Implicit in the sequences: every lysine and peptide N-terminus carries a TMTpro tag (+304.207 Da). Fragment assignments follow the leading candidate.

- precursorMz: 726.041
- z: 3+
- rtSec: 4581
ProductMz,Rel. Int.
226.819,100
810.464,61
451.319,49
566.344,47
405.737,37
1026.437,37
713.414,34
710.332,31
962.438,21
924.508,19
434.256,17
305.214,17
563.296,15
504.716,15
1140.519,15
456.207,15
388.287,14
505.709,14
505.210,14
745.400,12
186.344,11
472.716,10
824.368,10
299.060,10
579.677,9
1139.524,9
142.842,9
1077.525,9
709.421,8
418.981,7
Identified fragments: 305.214 [tag ion], 405.737 [y4++], 434.256 [b1], 451.319 [y1], 563.296 [b2], 566.344 [y2], 710.332 [b3], 713.414 [y3], 810.464 [y4], 824.368 [b4], 924.508 [y5], 962.438 [b6-CH4SO], 1026.437 [b6], 1139.524 [b7]
Match: EEM[Oxidation]NSDLLNPFDK
Conf.: 0.99
Molecular formula: C82[13C]14H152N18[15N]4O32S
Bonds covered: 11 of 12
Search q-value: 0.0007
Protein: HD-GYP hydrolase domain containing protein (Bd2325, Q6MKR0)
Residues: 93-105
Protein's organism: Bdellovibrio bacteriovorus
Stretches of unproven order: S5-D6

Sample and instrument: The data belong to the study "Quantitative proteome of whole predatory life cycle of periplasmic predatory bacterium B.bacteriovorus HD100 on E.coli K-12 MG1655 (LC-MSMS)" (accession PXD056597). Sample source (organism): Bdellovibrio bacteriovorus HD100. Experimental condition: strain: HD100 and K-12 MG1655; material: cell pellet; genotype: wild type; medium: Ca/HEPES buffer. Enzymatic digestion was performed using trypsin. The instrument in this experiment was Orbitrap Fusion Lumos.